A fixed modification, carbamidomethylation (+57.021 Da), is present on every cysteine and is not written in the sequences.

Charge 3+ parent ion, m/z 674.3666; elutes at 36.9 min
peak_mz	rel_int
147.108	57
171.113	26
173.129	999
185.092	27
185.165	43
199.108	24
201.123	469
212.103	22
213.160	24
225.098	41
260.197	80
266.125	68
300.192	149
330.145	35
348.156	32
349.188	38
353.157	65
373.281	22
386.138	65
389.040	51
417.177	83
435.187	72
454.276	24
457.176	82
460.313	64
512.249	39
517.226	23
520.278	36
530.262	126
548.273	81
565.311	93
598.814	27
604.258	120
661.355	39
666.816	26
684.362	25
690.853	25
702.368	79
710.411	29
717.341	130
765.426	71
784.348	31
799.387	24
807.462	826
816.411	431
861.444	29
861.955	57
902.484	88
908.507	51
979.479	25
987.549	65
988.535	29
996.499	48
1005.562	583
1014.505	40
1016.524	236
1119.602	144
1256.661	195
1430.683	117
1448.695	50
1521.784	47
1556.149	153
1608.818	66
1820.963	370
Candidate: TVVLSHQHNPTPSYSLIK (prob. 99%)
Modified residues: none
Precursor error: +1.9 ppm
Share of listed intensity explained: 72%
Bonds covered: 13 of 17
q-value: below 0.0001
Peaks accounted for: 173.13 = a2 | 807.46 = y7 | 1005.56 = y9 | 201.12 = b2 | 1820.96 = y16 | 1016.52 = b9 | 1256.66 = y11 | 300.19 = b3 | 1119.60 = y10 | 902.48 = b8 | 548.27 = int PSYSL | 260.20 = y2 | 435.19 = int PSYS | 765.43 = b7 | 266.13 = int HQ | 1608.82 = y14 | 353.16 = int SHQ | 987.55 = y9-18 | 460.31 = y4 | 908.51 = y8 | 1521.78 = y13 | 185.17 = int VL-28 | 225.10 = int SH | 661.36 = int PSYSLI | 330.15 = int PSY-18 | 348.16 = int PSY | 710.41 = y6 | 861.44 = y15^2 | 988.54 = y9-17 | 598.81 = b11-18^2 | 185.09 = int PS | 171.11 = int PT-28 | 690.85 = b13-18^2 | 199.11 = int PT | 213.16 = int VL | 517.23 = int HQHN | 373.28 = y3 | 212.10 = int NP

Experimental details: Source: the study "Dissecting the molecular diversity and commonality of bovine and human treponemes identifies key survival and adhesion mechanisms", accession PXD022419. Conditions of this sample: organism: Treponema phagedenis; material: cell pellet. Digestion of the proteins employed trypsin. The measurements were made on Q Exactive.